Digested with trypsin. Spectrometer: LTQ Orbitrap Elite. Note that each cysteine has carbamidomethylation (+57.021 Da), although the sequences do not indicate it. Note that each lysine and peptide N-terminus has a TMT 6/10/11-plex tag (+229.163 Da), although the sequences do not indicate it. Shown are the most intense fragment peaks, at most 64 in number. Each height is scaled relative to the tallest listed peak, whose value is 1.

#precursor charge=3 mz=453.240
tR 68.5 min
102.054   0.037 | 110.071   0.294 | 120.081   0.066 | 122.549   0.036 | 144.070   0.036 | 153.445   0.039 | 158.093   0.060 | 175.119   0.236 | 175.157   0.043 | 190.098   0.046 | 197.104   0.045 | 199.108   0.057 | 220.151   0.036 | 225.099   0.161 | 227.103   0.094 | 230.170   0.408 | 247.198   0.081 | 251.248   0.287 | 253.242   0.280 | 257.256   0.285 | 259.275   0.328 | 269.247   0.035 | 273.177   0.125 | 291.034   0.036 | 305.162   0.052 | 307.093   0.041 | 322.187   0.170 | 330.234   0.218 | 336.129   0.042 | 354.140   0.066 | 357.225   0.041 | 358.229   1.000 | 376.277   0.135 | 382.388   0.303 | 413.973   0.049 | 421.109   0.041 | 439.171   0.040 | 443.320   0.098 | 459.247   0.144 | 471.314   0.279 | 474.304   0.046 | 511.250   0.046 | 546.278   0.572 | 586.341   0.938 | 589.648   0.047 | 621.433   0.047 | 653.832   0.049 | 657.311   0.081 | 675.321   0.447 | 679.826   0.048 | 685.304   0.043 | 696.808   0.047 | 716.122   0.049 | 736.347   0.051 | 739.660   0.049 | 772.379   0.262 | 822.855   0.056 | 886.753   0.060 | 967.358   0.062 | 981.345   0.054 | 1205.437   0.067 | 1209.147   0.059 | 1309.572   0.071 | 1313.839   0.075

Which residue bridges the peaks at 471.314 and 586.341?
The match is aspartate (D): gap 115.027, residue mass 115.027.

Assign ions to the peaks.
175.119 y1, 322.187 y2, 459.247 y3, 546.278 y4, 675.321 y5, 772.379 y6, 358.229 b1, 471.314 b2, 586.341 b3, 158.093 y1-NH3, 305.162 y2-NH3, 657.311 y5-H2O, 330.234 a1, 443.320 a2, 197.104 SH-CO internal, 199.108 PE-CO internal, 225.099 SH internal, 227.103 PE internal, 336.129 ESH-H2O internal, 354.140 ESH internal, 102.054 imm(E), 110.071 imm(H), 120.081 imm(F), 230.170 intact tag

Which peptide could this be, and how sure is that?
QIDPESHFR
Match confidence: 0.99

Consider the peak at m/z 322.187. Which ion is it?
That's y2 at m/z 322.187, in other words the last 2 residues (FR), charge 1+.

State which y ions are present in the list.
y1, y2, y3, y4, y5 and y6.